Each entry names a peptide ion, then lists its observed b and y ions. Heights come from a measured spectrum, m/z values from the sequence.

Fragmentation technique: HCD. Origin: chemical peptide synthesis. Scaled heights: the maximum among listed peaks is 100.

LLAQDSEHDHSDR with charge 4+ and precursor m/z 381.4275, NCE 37
175.119 77 <y1>
227.175 9 <b2>
257.622 6 <y4²⁺>
290.146 8 <y2>
315.136 5 <y5²⁺>
377.178 32 <y3>
383.665 30 <y6²⁺>
491.702 14 <y8²⁺>
514.237 100 <y4>
549.216 9 <y9²⁺>
629.264 48 <y5>
766.323 23 <y6>
895.365 7 <y7>
982.397 6 <y8>
1097.424 5 <y9>

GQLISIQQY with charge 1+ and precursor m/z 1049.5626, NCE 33
182.081 27 <y1>
186.087 77 <b2>
299.171 100 <b3>
310.140 23 <y2>
412.255 7 <b4>
438.198 11 <y3>
499.287 13 <b5>
551.282 3 <y4>
612.372 6 <b6>

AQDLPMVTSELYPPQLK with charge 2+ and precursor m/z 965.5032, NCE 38
147.113 2 <y1>
200.103 25 <b2>
260.197 4 <y2>
315.130 61 <b3>
388.255 3 <y3>
428.214 2 <b4>
485.308 17 <y4>
525.267 1 <b5>
582.361 100 <y5>
745.424 8 <y6>
755.376 1 <b7>
858.508 2 <y7>
987.551 1 <y8>
1074.583 2 <y9>
1175.631 4 <y10>
1274.699 1 <y11>
1405.740 1 <y12>
1502.792 2 <y13>

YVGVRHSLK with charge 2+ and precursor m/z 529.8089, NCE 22
147.113 55 <y1>
260.197 13 <y2>
263.139 43 <b2>
320.160 7 <b3>
347.229 14 <y3>
398.743 68 <y7²⁺>
400.214 6 <b7²⁺>
448.277 28 <y8²⁺>
456.756 62 <b8²⁺>
484.288 10 <y4>
575.330 12 <b5>
640.389 15 <y5>
712.389 10 <b6>
796.479 100 <y7>
799.421 22 <b7>
912.505 86 <b8>

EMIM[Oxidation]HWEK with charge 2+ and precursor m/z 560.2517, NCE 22
147.113 53 <y1>
261.090 81 <b2>
276.155 33 <y2>
373.668 10 <y5²⁺>
374.174 20 <b3>
430.210 76 <y6²⁺>
462.235 43 <y3>
495.730 51 <y7²⁺>
599.294 65 <y4>
658.269 22 <b5>
746.329 75 <y5>
844.348 21 <b6>
859.413 100 <y6>
973.391 59 <b7>

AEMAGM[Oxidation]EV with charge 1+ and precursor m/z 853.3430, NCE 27
332.127 93 <b3>
394.164 79 <y3>
451.186 58 <y4>
522.223 51 <y5>
607.221 81 <b6>
653.263 100 <y6>
736.264 59 <b7>

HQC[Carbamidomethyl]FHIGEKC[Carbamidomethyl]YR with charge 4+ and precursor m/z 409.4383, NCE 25
169.595 1 <y2²⁺>
175.119 17 <y1>
249.610 27 <y3²⁺>
266.125 14 <b2>
313.658 14 <y4²⁺>
338.182 63 <y2>
354.843 14 <y8³⁺>
355.645 68 <b5²⁺>
378.179 4 <y5²⁺>
379.847 2 <b9³⁺>
403.866 3 <y9³⁺>
406.690 78 <y6²⁺>
412.187 16 <b6²⁺>
426.155 17 <b3>
433.190 14 <b10³⁺>
440.698 27 <b7²⁺>
457.210 12 <y10³⁺>
463.232 80 <y7²⁺>
487.545 4 <b11³⁺>
498.213 100 <y3>
499.896 9 <y11³⁺>
505.219 46 <b8²⁺>
531.761 32 <y8²⁺>
569.267 19 <b9²⁺>
573.224 26 <b4>
605.295 10 <y9²⁺>
626.308 12 <y4>
649.282 1 <b10²⁺>
685.311 6 <y10²⁺>
710.283 22 <b5>
755.350 3 <y5>
812.372 17 <y6>
823.367 3 <b6>
880.388 1 <b7>
925.456 3 <y7>
1009.431 1 <b8>